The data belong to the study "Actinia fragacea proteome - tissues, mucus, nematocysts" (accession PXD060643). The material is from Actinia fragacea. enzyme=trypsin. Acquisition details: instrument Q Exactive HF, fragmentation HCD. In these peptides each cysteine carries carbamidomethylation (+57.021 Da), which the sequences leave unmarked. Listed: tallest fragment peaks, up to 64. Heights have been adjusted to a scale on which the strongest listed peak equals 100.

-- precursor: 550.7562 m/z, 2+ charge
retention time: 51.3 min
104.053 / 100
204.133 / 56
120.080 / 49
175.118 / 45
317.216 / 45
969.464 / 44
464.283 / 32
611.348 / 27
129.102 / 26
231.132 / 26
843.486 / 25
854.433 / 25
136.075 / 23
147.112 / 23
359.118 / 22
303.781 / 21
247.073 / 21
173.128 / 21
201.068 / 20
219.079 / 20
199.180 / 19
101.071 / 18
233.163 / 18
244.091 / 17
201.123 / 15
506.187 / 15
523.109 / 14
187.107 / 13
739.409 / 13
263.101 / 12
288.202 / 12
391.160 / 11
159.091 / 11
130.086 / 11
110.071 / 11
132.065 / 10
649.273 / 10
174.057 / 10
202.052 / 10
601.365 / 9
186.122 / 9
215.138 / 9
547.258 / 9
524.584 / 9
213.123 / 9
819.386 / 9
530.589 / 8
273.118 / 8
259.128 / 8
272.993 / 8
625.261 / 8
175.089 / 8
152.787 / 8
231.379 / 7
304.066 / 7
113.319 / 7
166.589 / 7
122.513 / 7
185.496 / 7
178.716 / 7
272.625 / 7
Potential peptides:
1) MDDQFFLGK	high
Elemental formula: C50H73N11O15S
Error: -2.7 ppm
Matched intensity: 54%
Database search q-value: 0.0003
Source protein: Uncharacterized protein LOC116290231 (LOC116290231, A0A6P8HK77)
Precursor neutral mass: 1099.498 Da
Residues the ladder does not order: none
Marked peaks:
immonium Q: 101.071
immonium M: 104.053
immonium F: 120.080
y1-H2O: 129.102
y1-NH3: 130.086
y1: 147.112
y2-H2O: 186.122
y2-NH3: 187.107
y2: 204.133
a2: 219.079
int. DQ: 244.091
b2: 247.073
y3: 317.216
int. DDQ: 359.118
int. DQF: 391.160
y4: 464.283
int. DDQF: 506.187
y5: 611.348
y6: 739.409
y7: 854.433
y8: 969.464